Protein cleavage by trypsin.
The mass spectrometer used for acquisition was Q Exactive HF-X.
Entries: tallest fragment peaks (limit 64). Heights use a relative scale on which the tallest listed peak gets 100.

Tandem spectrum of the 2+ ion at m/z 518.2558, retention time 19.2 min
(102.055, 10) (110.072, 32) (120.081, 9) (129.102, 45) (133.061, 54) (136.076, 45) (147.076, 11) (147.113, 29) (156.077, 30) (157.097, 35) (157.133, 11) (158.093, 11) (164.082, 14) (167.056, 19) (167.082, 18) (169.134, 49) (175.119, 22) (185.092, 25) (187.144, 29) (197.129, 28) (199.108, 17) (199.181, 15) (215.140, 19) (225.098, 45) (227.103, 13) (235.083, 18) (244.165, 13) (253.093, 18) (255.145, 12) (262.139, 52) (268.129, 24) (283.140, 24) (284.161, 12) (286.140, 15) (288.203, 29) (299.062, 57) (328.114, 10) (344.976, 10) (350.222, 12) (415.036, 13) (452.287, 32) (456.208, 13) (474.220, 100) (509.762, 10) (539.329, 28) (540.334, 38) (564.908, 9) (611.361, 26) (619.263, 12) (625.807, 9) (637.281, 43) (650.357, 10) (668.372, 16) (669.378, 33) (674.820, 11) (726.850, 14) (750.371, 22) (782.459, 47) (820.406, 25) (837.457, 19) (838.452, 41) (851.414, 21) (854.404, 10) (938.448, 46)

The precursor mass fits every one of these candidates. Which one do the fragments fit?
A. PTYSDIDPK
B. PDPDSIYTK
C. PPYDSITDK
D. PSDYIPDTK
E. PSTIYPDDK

E fits best. b and y ions matched to peaks: 4 for A, 2 for B, 3 for C, 4 for D and 9 for E.

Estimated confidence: very high
Labelled peaks: y4 (474.220); y2 (262.139); y8 (938.448); imm Y (136.076); y1-H2O (129.102); y5 (637.281); a2 (157.097); y1 (147.113); b2 (185.092); b3-H2O (268.129); y6 (750.371); y7 (851.414); b2-H2O (167.082); b3 (286.140); y4-H2O (456.208); internal PDD (328.114)